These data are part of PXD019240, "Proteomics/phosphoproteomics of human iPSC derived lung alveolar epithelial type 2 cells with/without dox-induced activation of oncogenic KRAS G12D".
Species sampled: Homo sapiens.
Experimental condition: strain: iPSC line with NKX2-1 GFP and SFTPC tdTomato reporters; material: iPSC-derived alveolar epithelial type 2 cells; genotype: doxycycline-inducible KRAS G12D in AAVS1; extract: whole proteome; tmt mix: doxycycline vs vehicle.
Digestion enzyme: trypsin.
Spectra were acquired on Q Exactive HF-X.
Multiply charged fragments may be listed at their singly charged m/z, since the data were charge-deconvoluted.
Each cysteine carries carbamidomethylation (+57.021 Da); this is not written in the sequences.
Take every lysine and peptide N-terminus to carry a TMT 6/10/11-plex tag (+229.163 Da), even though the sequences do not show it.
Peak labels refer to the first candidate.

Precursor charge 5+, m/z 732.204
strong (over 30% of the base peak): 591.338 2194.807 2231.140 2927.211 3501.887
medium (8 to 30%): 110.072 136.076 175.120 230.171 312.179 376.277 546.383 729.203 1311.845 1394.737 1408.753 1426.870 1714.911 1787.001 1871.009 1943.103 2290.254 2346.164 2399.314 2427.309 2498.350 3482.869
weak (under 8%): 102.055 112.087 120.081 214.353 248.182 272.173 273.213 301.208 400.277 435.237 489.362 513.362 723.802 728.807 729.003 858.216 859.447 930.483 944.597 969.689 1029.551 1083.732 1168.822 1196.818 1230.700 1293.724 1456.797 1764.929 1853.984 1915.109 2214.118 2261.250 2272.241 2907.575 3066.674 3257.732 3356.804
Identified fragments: y1 +R = 175.120, y2 +P = 272.173, y3 +Y = 435.237, y4 +R = 591.338, y11 = 1230.700, y15 = 1714.911, y16 +R = 1871.009, y20 = 2231.140, y21 +D = 2346.164, y27 = 3257.732, y28 +V = 3356.804, b1 +A = 301.208, b2 +V = 400.277, b3 +I = 513.362, b5 +VK = 969.689, b6 +N = 1083.732, b7 +I = 1196.818, b8 +D = 1311.845, b9 +D = 1426.870, b13 = 1787.001, b14 +R = 1943.103, b17 +PYS = 2290.254, b18 +H = 2427.309, b19 +A = 2498.350, b25 = 3066.674, b28 +RYP = 3482.869, y7-NH3 = 859.447, y8-NH3 = 930.483, y9-NH3 = 1029.551, y16-NH3 = 1853.984, y20-NH3 = 2214.118, b17-H2O = 2272.241, a1 = 273.213, a7 = 1168.822, a14 = 1915.109, a18 = 2399.314, parent-NH3^5 = 728.807, immonium H = 110.072, immonium R-NH3 = 112.087, immonium Y = 136.076, tag ion = 230.171, parent-NH3^5 iso1 = 729.003, parent-NH3^5 iso2 = 729.203
Candidate: AVIVKNIDDGTSDRPYSHALVAGIDRYPR, near certain, 99%
Mods: only the fixed ones; Formula: C156[13C]8H264N44[15N]2O48; Theoretical neutral mass: 3655.9840 Da; Matched intensity: 56%; Bond coverage: 17 of 28; Protein match: Large ribosomal subunit protein eL27 (RPL27, P61353); Residues: 23-51; Organism: Homo sapiens; Neutral mass: 3655.984 Da; Order not shown by the fragments: V4-K5, G10-D13, P15-S17, L20-D25